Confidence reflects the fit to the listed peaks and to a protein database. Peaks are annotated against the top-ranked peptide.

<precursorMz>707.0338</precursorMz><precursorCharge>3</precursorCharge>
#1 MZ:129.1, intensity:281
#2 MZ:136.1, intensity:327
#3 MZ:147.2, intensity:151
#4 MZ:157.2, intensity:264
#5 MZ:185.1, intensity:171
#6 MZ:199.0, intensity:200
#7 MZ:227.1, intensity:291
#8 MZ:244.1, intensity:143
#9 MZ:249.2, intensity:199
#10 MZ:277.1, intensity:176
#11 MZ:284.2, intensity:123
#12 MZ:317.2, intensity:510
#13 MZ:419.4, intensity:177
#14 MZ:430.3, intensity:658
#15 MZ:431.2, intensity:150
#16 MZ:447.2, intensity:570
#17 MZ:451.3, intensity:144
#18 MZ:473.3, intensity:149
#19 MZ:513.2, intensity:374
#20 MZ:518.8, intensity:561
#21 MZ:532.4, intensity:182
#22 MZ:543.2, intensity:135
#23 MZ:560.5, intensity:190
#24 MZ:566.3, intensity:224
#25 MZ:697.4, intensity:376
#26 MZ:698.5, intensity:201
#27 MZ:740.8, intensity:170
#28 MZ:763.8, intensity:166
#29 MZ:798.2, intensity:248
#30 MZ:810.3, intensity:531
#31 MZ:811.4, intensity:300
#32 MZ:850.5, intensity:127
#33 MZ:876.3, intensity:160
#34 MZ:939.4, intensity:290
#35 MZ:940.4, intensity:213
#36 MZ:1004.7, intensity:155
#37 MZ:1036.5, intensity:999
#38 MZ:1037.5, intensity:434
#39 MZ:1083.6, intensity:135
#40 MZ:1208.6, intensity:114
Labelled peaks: 451.3 -> y3, 566.3 -> y4, 697.4 -> y5, 810.3 -> y6, 939.4 -> y7, 1036.5 -> y8, 518.8 -> y8++, 1208.6 -> y10, 185.1 -> b2, 1083.6 -> b10, 513.2 -> a5, 136.1 -> immonium Y, 698.5 -> y5 iso1, 811.4 -> y6 iso1, 940.4 -> y7 iso1, 1037.5 -> y8 iso1
Proposed sequence: ALNQNKELTAPELMDLYR
Match probability: 99%
Other possibilities: none in contention
PTMs: none; Chemical formula: C92H151N25O30S; Monoisotopic mass: 2118.0779 Da; Explained intensity: 49%; Backbone bonds with an ion: 8 of 17; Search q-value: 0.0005; Precursor neutral mass: 2118.080 Da; Order taken from the database: A1-L2, N3-L8, T9-A10, L16-R18

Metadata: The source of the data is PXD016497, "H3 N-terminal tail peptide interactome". Organism: Xenopus laevis. Recorded for this sample: material: egg extract; extract: biotinylated H3.3 N-terminal tail peptide pull-down, streptavidin beads. Peptides were generated by digestion with trypsin. Precursors were fragmented using HCD; instrument: Orbitrap Fusion. Fragments were measured at unit resolution, so match them within 0.5 m/z.